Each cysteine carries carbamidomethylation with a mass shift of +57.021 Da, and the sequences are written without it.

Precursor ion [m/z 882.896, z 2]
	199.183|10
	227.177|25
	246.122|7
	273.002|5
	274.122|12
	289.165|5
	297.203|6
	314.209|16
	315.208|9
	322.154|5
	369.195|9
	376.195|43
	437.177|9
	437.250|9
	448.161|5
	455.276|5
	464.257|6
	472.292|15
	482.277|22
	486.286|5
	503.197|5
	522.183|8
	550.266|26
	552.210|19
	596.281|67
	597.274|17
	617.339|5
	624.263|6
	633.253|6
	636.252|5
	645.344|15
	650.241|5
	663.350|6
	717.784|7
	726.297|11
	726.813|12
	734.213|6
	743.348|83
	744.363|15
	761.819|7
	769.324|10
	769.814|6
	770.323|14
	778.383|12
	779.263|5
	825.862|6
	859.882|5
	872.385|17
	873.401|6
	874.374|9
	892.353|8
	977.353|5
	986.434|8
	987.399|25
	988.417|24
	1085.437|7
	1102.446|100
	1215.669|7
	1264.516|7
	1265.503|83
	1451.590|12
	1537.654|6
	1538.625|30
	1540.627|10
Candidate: LISWYDN(deam)EFGYSNR
Confidence: 75%
Lower-ranked matches: something else (confidence 25%)
What each peak is: a2 at 199.183, b2 at 227.177, internal SW-CO at 246.122, internal SW at 274.122, y2 at 289.165, b3 at 314.209, y3 at 376.195, b4-H2O at 482.277, internal ISWY at 550.266, internal SWYD at 552.210, y5 at 596.281, y10-H2O²⁺ at 624.263, y10²⁺ at 633.253, b5-H2O at 645.344, b5 at 663.350, y11-NH3²⁺ at 717.784, y11²⁺ at 726.297, y6 at 743.348, y12²⁺ at 769.814, b6 at 778.383, y7 at 872.385, precursor-NH3²⁺ at 874.374, y9-NH3 at 1085.437, y9 at 1102.446, y10 at 1265.503, y11 at 1451.590, y12 at 1538.625

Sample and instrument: The sample originates from Ovis aries. The peptides come from proteins digested with trypsin. Instrument used: timsTOF Pro.